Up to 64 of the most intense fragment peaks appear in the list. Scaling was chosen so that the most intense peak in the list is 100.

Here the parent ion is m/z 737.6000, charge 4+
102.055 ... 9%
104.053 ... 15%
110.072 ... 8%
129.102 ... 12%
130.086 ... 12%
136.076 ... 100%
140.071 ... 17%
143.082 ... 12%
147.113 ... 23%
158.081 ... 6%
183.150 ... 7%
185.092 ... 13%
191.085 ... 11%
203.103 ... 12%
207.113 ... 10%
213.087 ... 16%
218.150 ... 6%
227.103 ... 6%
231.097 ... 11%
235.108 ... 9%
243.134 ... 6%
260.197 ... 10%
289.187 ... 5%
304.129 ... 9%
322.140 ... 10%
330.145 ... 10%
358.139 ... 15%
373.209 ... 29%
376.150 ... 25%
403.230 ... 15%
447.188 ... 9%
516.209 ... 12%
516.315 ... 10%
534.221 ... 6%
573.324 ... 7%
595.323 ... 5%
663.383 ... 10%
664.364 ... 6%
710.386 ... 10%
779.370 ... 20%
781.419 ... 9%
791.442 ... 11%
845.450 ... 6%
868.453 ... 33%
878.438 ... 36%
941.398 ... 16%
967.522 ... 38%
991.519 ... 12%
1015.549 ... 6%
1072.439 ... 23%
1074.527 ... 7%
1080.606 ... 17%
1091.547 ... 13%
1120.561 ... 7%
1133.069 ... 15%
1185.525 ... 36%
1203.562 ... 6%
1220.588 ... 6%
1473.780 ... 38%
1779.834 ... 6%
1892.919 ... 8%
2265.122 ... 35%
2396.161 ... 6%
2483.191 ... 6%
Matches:
1) ETYASMPEDERENAMLIVSAHSLPEK (prob. 90%)
Modifications: none
Monoisotopic mass: 2946.3739 Da
Precursor mass error: -1.0 ppm
Matched intensity: 54%
From protein: Coproporphyrin III ferrochelatase (cpfC, P32396)
Residues: 163-188
Protein's organism: Bacillus subtilis
Peaks accounted for: y1 = 147.113 | y3 = 373.209 | y5 = 573.324 | y6 = 710.386 | y7 = 781.419 | y8 = 868.453 | y9 = 967.522 | y10 = 1080.606 | y20 = 2265.122 | y20^2 = 1133.069 | y21 = 2396.161 | y22 = 2483.191 | b2 = 231.097 | y1-18 = 129.102 | y1-17 = 130.086 | b2-18 = 213.087 | b3-18 = 376.150 | b4-18 = 447.188 | b5-18 = 534.221 | a1 = 102.055 | a2 = 203.103 | YA-28 internal = 207.113 | PE internal = 227.103 | YA internal = 235.108 | YAS-18 internal = 304.129 | YAS internal = 322.140 | Imm-M = 104.053 | Imm-H = 110.072 | Imm-Y = 136.076

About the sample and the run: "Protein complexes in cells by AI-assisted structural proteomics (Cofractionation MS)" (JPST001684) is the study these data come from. The sample is from Bacillus subtilis subsp. subtilis str. 168. The sample: strain: 168. Proteolysis was carried out with trypsin. Acquisition was done on Q Exactive.